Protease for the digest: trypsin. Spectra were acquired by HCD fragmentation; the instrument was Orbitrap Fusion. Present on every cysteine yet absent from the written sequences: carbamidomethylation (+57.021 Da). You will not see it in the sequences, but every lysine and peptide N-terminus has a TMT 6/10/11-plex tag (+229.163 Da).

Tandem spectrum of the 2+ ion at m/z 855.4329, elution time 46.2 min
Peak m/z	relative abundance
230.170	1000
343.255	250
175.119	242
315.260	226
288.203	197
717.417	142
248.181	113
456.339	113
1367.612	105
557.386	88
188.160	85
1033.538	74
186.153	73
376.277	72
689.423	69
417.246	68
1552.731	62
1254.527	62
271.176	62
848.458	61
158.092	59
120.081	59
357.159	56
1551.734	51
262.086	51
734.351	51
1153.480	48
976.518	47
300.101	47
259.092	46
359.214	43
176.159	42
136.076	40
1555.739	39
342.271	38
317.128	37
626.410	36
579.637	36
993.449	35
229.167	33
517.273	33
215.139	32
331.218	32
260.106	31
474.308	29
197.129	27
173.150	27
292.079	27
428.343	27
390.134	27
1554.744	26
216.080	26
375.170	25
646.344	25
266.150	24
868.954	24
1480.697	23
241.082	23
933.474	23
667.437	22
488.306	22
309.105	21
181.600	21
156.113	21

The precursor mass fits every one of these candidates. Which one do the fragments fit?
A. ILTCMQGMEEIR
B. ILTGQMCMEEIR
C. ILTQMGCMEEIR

Answer: A
Matched b and y ions stand at 15 for A, 10 for B and 10 for C.

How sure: almost certain
Assigned peaks: y1-NH3 158.092 | y1 175.119 | int(LT-H2O) 197.129 | int(LT) 215.139 | whole tag 230.170 | int(EE-H2O) 241.082 | int(EE) 259.092 | int(MQ) 260.106 | int(TC) 262.086 | y2-NH3 271.176 | y2 288.203 | int(CM) 292.079 | a1 315.260 | int(MQG) 317.128 | b1 343.255 | int(LTC-H2O) 357.159 | int(LTC) 375.170 | int(MEE) 390.134 | y3 417.246 | a2 428.343 | b2 456.339 | b3 557.386 | a4 689.423 | b4 717.417 | y6 734.351 | b5 848.458 | b6 976.518 | y8 993.449 | b7 1033.538 | y9 1153.480 | y10 1254.527 | y11 1367.612